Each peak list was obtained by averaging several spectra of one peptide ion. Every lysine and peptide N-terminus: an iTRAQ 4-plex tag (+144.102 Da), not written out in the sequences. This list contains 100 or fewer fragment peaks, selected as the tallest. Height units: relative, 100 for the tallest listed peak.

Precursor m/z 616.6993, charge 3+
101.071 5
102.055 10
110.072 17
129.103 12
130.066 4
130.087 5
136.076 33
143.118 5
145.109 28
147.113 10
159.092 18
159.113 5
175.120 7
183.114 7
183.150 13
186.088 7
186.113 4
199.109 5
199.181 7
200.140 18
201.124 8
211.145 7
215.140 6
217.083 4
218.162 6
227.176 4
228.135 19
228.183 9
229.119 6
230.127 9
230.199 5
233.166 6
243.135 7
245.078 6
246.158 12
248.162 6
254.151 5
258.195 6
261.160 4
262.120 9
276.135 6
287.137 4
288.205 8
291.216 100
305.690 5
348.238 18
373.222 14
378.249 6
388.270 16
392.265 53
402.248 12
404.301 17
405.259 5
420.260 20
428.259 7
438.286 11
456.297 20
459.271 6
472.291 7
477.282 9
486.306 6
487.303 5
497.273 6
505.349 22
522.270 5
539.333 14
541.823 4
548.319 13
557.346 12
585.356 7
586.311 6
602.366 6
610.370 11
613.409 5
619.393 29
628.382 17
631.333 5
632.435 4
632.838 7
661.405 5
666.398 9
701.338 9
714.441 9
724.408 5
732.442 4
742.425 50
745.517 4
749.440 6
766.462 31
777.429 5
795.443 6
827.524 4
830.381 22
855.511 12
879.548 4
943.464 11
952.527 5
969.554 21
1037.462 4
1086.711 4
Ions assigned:
291.216: y1 +K
392.265: y2 +T
505.349: y3 +L
619.393: y4 +N
766.462: y5 +F
879.548: y6 +I
246.158: b1 +T
456.297: b3 +PL
557.346: b4 +T
628.382: b5 +A
742.425: b6 +N
855.511: b7 +L
969.554: b8 +N
602.366: y4-17
749.440: y5-17
438.286: b3-18
539.333: b4-18
610.370: b5-18
724.408: b6-18
952.527: b8-17
218.162: a1
714.441: a6
827.524: a7
287.137: int TAN
497.273: int PLTAN
145.109: tag ion
Peptide candidates:
1) TPLTANLNIFNLTK 0.99
Modifications: only the fixed ones | Molecular formula: C79[13C]6H142N20[15N]2O23 | Intensity explained: 44% | Bonds covered: 12 of 13 | Order taken from the database: P2-L3

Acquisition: Material from Plasmodium falciparum was analysed. MS/MS fragmentation: HCD.